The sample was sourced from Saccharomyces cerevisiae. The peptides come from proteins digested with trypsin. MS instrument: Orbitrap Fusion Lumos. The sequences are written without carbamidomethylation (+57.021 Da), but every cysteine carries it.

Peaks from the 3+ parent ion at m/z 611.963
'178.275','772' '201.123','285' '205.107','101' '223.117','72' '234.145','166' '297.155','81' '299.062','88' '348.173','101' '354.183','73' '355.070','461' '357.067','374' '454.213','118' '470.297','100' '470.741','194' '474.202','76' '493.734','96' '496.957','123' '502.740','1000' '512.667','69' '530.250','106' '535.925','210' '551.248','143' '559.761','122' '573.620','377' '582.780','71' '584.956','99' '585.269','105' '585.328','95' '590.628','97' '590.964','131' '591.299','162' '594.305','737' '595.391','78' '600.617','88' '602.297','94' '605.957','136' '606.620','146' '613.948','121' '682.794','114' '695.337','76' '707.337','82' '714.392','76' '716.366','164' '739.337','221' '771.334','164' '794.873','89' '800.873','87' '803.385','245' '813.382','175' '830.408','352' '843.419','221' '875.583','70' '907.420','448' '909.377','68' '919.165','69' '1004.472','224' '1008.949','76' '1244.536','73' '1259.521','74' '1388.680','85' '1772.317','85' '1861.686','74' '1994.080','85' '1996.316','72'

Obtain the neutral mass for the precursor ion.
1832.867 Da. Working: subtract the proton mass 1.00728 from the m/z, then multiply by 3.

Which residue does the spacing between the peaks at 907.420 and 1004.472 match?
Observed difference: 97.052. Matching residue: proline (P). Residue mass: 97.053.

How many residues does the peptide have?
The peptide has 16 residues.

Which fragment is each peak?
234.15 y2 +SK
695.34 y6
348.17 y6++
907.42 y8 +PD
454.21 y8++
1004.47 y9 +P
502.74 y9++
559.76 y10++ +N
682.79 y12++ +DM
739.34 y13++ +L
803.39 y14++ +K
535.93 y14+++
573.62 y15+++ +L
470.30 b4
585.33 b5 +D
716.37 b6 +M
830.41 b7 +N
800.87 b14++
843.42 y8-CH4SO
470.74 y9-CH4SO++
493.73 y9-H2O++
551.25 y10-NH3++
707.34 y13-CH4SO++
794.87 y14-NH3++
813.38 b7-NH3
201.12 a2
590.63 precursor-CH4SO+++
605.96 precursor-H2O+++
474.20 int LDMN
585.27 int PPDM(ox)K
590.96 precursor-CH4SO+++ isotope
591.30 precursor-CH4SO+++ 2nd isotope

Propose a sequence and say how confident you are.
DLKLDMNPPDM(ox)KGESK
Confidence: very strong
Not ruled out: none in contention